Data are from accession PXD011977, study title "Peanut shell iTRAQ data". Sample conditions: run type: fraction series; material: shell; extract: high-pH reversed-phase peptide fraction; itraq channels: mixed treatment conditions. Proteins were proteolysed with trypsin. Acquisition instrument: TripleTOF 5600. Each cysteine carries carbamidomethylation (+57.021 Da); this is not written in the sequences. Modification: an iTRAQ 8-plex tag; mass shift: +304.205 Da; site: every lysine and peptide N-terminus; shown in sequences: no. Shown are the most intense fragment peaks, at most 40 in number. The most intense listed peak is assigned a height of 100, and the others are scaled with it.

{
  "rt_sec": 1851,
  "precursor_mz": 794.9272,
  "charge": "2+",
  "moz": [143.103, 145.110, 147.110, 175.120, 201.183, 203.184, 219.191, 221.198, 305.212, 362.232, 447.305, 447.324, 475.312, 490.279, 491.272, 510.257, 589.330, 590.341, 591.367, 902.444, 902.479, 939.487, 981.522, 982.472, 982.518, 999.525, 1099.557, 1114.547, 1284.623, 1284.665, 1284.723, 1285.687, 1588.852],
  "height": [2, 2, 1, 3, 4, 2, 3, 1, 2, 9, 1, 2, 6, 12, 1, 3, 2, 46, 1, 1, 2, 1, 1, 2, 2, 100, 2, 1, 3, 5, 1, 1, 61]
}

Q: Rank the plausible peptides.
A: GIDPPSLDMLAR (almost certain, 99%)

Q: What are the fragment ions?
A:
y1: 175.120
tag ion: 305.212
b1: 362.232
a2: 447.324
b2: 475.312
y4: 490.279
int PPSLD: 510.257
b3: 590.341
y8: 902.479
y9-18: 981.522
y9: 999.525
y10: 1114.547
precursor: 1588.852